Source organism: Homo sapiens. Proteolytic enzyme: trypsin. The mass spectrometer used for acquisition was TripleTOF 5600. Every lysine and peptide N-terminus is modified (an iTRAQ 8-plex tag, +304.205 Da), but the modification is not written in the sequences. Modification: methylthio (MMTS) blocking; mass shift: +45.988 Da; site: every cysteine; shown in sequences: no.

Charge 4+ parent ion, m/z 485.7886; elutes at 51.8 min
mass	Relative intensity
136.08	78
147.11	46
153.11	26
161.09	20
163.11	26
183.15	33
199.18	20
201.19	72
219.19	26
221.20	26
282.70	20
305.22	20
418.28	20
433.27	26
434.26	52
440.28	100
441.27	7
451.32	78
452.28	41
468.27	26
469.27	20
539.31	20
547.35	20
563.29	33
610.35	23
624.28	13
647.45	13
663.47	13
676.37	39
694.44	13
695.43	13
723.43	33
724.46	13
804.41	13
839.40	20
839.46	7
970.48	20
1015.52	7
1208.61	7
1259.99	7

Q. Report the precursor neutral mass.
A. The value is 1939.125 Da, the product of (m/z − 1.00728) and 4.

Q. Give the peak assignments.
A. 451.32 -> y1 | 282.70 -> y2++ | 663.47 -> y3 | 434.26 -> b1 | 563.29 -> b2 | 676.37 -> b3 | 839.46 -> b4 | 970.48 -> b5 | 136.08 -> immonium Y

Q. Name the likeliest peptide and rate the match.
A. EELYMPPLVIK
Match confidence: 99%

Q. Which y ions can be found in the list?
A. y1, y2 and y3.

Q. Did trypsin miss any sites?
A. The peptide contains none.

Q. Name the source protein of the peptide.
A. Myoferlin (MYOF, Q9NZM1), residues 1366 to 1376.